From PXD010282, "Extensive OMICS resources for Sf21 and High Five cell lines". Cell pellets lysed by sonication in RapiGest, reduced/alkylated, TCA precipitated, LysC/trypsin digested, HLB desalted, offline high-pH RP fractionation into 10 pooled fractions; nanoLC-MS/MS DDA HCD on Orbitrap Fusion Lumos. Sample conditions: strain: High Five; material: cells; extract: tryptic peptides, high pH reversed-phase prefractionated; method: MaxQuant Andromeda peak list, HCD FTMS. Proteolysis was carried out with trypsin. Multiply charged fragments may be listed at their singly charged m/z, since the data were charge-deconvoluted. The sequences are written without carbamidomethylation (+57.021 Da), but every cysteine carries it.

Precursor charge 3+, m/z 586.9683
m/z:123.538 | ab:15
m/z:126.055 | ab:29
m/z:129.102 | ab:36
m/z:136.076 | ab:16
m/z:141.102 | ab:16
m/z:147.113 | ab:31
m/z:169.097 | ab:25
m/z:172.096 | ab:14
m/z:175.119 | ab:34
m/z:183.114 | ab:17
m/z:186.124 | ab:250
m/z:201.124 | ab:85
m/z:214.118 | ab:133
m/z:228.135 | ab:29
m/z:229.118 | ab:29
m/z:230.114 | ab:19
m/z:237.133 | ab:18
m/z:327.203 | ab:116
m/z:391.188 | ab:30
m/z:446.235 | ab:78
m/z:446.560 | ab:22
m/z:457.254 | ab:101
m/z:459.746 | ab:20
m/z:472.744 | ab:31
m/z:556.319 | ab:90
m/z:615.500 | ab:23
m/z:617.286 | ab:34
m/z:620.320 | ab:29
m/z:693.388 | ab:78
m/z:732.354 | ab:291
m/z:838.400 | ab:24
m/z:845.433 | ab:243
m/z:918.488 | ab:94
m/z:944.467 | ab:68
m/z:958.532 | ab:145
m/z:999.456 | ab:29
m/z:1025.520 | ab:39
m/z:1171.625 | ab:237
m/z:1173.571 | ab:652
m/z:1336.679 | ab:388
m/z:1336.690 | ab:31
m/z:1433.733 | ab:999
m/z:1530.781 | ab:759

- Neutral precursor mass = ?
  1757.883 Da, where the mass equals 3 times (m/z − 1.00728).

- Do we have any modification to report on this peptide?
  No, none.

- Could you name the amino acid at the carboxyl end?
  Arginine (R)

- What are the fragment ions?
  y(1)+ = 175.12; a(2)+ = 201.12; b(2)+ = 229.12; HV internal = 237.13; y(4)+ = 457.25; y(8)++ = 459.75; y(5)+ = 556.32; y(11)++ = 620.32; y(6)+ = 693.39; y(8)+ = 918.49; y(12)+ = 1336.68; y(13)+ = 1433.73; y(14)+ = 1530.78

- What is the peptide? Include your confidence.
  VEPPPSSFPQHVGQPR
Match probability: 99%

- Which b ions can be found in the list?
  b2.